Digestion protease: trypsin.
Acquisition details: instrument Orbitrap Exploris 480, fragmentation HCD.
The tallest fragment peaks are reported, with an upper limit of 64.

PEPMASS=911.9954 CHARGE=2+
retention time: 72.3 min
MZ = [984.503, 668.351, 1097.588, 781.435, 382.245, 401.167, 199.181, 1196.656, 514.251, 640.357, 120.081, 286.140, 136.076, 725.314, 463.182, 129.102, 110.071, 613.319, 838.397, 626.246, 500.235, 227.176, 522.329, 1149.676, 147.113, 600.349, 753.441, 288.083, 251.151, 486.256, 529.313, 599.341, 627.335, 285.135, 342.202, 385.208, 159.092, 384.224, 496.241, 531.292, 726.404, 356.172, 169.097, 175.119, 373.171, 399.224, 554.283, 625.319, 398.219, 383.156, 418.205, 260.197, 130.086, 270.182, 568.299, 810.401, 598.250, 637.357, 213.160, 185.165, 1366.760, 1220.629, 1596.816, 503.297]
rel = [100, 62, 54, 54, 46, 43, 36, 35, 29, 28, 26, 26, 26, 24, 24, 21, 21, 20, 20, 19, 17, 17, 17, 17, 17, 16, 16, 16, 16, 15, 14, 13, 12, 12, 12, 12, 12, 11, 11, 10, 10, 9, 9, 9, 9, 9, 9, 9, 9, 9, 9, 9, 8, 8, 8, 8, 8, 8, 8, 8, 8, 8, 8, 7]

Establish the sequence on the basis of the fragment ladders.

The precursor sits at m/z 911.9954 with charge 2+, so the neutral mass is 1821.976 Da.

y ions: C-terminus first, starting mass water plus a proton (19.018):
y1 147.113: +128.095 = K
y2 260.197: +113.084 = L/I
y4 522.329: +262.132 = maybe V + Y; order not shown
y5 637.357: +115.028 = D
y(n) 984.503: +347.146 = an unread stretch
y(n) 1097.588: +113.085 = L/I
y(n) 1196.656: +99.068 = V
y(n) 1366.760: +170.104 = maybe A + V, or G + L/I; order not shown
y(n) 1596.816: +230.056 = maybe D + D
From the last y ion to the intact peptide (MH+): 226.17 = maybe L/I + L/I

b series read N-terminus first; origin at a proton (1.007):
b2 227.176: +226.169 = maybe L/I + L/I
b3 342.202: +115.026 = D
b5 514.251: +172.049 = maybe D + G; order not shown
b6 627.335: +113.084 = L/I
b7 726.404: +99.069 = V

Between the cleavages of b 342.202 and y 1366.760, by the precursor mass: 115.03 = D
Between the cleavages of b 514.251 and y 1366.760, by the precursor mass: 57.02 = G

What the steps support is (226.169 Da)DDGLVL(347.146 Da)D(262.132 Da)LK; they leave the rest open. L stands for leucine or isoleucine, which have the same mass.

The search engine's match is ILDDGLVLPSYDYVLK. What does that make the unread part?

226.169 = IL (calculated 226.168)
347.146 = PSY (calculated 347.148)
262.132 = YV (calculated 262.132)
Total: 1821.976 Da calculated, 1821.976 Da from the precursor.

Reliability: 99%
Marked peaks: {"y1-H2O": 129.102, "y1-NH3": 130.086, "Imm-Y": 136.076, "y1": 147.113, "a2": 199.181, "b2": 227.176, "y2": 260.197, "int GLV": 270.182, "int DGL": 286.140, "int DDG": 288.083, "b3": 342.202, "int DGLV": 385.208, "int LDDG": 401.167, "int PSYD": 463.182, "a5": 486.256, "b5-H2O": 496.241, "b5": 514.251, "y4": 522.329, "a6": 599.341, "int PSYDY": 626.246, "b6": 627.335, "y5": 637.357, "int PSYDYV": 725.314, "b7": 726.404, "y8": 984.503, "y9": 1097.588, "y10": 1196.656, "y12": 1366.760, "y14": 1596.816}